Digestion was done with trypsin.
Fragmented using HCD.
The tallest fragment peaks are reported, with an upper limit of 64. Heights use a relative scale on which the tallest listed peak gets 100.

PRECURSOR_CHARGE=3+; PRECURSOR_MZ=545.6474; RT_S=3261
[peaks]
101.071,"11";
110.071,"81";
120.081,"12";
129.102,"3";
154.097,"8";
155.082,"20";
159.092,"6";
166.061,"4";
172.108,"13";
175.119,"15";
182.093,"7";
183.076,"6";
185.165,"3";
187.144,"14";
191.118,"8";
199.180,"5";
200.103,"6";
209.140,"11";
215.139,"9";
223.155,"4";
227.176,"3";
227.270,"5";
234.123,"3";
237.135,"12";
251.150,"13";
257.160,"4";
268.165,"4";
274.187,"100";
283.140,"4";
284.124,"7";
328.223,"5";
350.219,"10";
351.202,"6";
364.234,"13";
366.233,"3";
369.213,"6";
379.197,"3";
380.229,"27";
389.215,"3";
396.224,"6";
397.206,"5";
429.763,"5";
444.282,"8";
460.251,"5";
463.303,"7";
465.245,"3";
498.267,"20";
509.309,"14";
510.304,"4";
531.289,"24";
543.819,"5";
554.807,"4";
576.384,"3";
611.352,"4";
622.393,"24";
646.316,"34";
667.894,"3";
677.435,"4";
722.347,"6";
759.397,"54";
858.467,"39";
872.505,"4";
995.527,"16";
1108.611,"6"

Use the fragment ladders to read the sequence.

A precursor at m/z 545.6474 with charge 3+ means a neutral mass of 1633.920 Da.

y ions: C-terminus first, starting mass water plus a proton (19.018):
y1 175.119: +156.101 = R
y2 274.187: +99.068 = V
y3 389.215: +115.028 = D
y4 460.251: +71.036 = A
y5 531.289: +71.038 = A
y6 646.316: +115.027 = D
y7 759.397: +113.081 = L/I
y8 858.467: +99.070 = V
y9 995.527: +137.060 = H
y10 1108.611: +113.084 = L/I
The whole peptide (MH+) lies 526.32 above the last y ion, matching a stretch of undetermined residues

That gives [526.32 Da]LHVLDAADVR; these steps do not settle the rest. L stands for leucine or isoleucine, which have the same mass.

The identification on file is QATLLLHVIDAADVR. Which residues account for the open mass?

The gap of 526.32 is QATLL, calculated 526.311.
Its calculated mass is 1633.915 Da, and the precursor gives 1633.920.

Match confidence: confident, 99%
Ions assigned: y1 (175.119), y2 (274.187), y3 (389.215), y4 (460.251), y5 (531.289), y6 (646.316), y7 (759.397), y8 (858.467), y9 (995.527), y9(2+) (498.267), y10 (1108.611), y10(2+) (554.807), y11(2+) (611.352), y12(2+) (667.894), b2 (200.103), y2-NH3 (257.160), b2-H2O (182.093), b2-NH3 (183.076), b3-H2O (283.140), b3-NH3 (284.124), b4-H2O (396.224), b4-NH3 (397.206), b5-H2O (509.309), b6-H2O (622.393), b7-H2O(2+) (380.229), b8-H2O(2+) (429.763), b10-H2O(2+) (543.819), a1 (101.071), a2 (172.108), int(TL-CO) (187.144), int(LL-CO) (199.180), int(HV-CO) (209.140), int(TL) (215.139), int(LH-CO) (223.155), int(LL) (227.176), int(HV) (237.135), int(LH) (251.150), int(TLL) (328.223), int(LHV) (350.219), int(LLH) (364.234), int(LLHV) (463.303), int(HVID) (465.245), immonium H (110.071)